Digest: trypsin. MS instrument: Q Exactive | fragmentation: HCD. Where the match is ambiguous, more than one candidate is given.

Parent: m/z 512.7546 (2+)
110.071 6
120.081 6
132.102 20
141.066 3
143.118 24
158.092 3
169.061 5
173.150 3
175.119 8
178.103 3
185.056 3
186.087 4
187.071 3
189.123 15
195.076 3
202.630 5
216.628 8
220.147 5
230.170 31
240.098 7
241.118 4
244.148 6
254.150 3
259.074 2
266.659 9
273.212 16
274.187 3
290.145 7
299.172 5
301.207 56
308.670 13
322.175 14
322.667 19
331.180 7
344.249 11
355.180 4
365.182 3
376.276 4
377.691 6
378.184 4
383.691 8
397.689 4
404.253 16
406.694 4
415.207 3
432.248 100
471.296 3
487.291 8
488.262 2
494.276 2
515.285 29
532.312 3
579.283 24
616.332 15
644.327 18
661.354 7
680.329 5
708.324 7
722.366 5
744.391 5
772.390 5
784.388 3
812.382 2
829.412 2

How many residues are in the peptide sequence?
Length: 7 residues.

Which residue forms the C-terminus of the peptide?
Leucine or isoleucine, written L/I.

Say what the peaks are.
* 132.10 = y1
* 189.12 = y2
* 301.21 = b1
* 432.25 = b2
* 579.28 = b3
* 708.32 = b4
* 299.17 = y3-18
* 515.29 = b3-64
* 644.33 = b4-64
* 772.39 = b5-64
* 829.41 = b6-64
* 273.21 = a1
* 404.25 = a2
* 680.33 = a4
* 230.17 = tag ion

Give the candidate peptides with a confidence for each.
(tmt)-AMM(ox)EQGI
Match confidence: 98%

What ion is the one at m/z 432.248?
It is b2 at m/z 432.248: the first 2 residues (AM), charge 1+.